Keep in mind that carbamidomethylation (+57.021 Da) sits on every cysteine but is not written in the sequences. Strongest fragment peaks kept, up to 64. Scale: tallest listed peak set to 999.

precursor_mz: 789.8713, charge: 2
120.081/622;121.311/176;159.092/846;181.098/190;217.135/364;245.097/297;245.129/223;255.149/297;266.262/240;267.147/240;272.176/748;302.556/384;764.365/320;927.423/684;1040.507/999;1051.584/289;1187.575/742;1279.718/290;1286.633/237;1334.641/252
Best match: M[Oxidation]PFFLYSLEEMR
Reliability: probable
Other contenders: none close
Formula: C73H107N15O20S2
Calculated monoisotopic mass: 1577.7258 Da
Precursor error: +1.4 ppm
Explained intensity: 56%
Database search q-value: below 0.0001
Precursor neutral mass: 1577.728 Da
Order not fixed by the main ion series: M1-P2, S7-R12
Fragment matches: 1040.507 [y8], 1187.575 [y9], 927.423 [y7], 120.081 [immonium F], 217.135 [int. PF-CO], 764.365 [y6], 245.097 [b2], 1334.641 [y10], 245.129 [int. PF], 181.098 [b2-CH4SO]

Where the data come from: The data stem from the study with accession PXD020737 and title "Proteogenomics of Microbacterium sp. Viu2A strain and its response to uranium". The sample was obtained from Microbacterium sp. Conditions of this sample: strain: Viu2A. Protease: trypsin. Instrument | Q Exactive HF.